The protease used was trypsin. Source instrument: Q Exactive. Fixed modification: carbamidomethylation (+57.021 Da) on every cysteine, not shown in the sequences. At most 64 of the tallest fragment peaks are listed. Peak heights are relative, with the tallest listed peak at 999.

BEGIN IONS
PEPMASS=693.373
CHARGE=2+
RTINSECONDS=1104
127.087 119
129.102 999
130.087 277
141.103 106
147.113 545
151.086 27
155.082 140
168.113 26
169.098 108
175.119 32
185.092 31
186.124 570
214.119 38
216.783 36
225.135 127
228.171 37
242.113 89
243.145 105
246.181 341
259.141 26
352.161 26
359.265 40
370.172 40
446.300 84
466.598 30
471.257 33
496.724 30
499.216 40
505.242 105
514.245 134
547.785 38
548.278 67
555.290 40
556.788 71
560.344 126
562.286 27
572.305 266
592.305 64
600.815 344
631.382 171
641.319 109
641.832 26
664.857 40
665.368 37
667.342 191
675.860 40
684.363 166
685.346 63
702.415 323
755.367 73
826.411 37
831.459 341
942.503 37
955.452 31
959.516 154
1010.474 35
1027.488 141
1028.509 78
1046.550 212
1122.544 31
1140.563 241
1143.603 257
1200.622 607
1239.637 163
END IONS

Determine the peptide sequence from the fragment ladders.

The precursor at m/z 693.373 with charge 2+ has a neutral mass of 1384.731 Da.

y series, read from the C-terminus, starting from water plus a proton (19.018):
y1 147.113: +128.095 = K
y2 246.181: +99.068 = V
y3 359.265: +113.084 = L/I
y4 446.300: +87.035 = S
y5 560.344: +114.044 = N
y6 631.382: +71.038 = A
y7 702.415: +71.033 = A
y8 831.459: +129.044 = E
y9 959.516: +128.057 = Q
y10 1046.550: +87.034 = S
y11 1143.603: +97.053 = P
y12 1200.622: +57.019 = G
Remaining mass between the last y ion and MH+: 185.12 = possibly G + K (order not shown)

b ions, from the N-terminus, starting at a proton (1.007):
b2 186.124: +185.117 = possibly G + K (order not shown)
b3 243.145: +57.021 = G
b? 555.290: +312.145 = a gap that this step does not resolve
b? 755.367: +200.077 = possibly A + E (order not shown)
b? 826.411: +71.044 = A
b? 1027.488: +201.077 = possibly N + S (order not shown)
b? 1140.563: +113.075 = L/I
b? 1239.637: +99.074 = V
Remainder from the last b ion to MH+ minus water: 128.09 = K

From these steps alone: <gap 185.117>GPSQEAANSLVK. Read L as L or I.

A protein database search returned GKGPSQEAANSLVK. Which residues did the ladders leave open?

185.117 = GK (calculated 185.116)
The peptide's calculated mass is 1384.731 Da.

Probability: 99%
Interpreted peaks: 129.10 = y1-H2O; 1200.62 = y12; 186.12 = b2; 147.11 = y1; 600.82 = y12 2+; 831.46 = y8; 246.18 = y2; 702.42 = y7; 130.09 = y1-NH3; 572.31 = y11 2+; 1143.60 = y11; 1140.56 = b12; 1046.55 = y10; 631.38 = y6; 684.36 = precursor-H2O 2+; 1239.64 = b13; 959.52 = y9; 1027.49 = b11; 155.08 = internal GP; 514.25 = b11 2+; 225.14 = b3-H2O; 560.34 = y5; 127.09 = internal GP-CO; 169.10 = b2-NH3; 505.24 = b11-H2O 2+; 243.15 = b3; 242.11 = internal GPS; 446.30 = y4; 755.37 = b8; 592.31 = y12-NH3 2+; 359.27 = y3; 370.17 = internal GPSQ; 664.86 = y13 2+; 555.29 = b6; 228.17 = y2-H2O; 826.41 = b9; 471.26 = y9-H2O 2+; 185.09 = internal PS; 168.11 = b2-H2O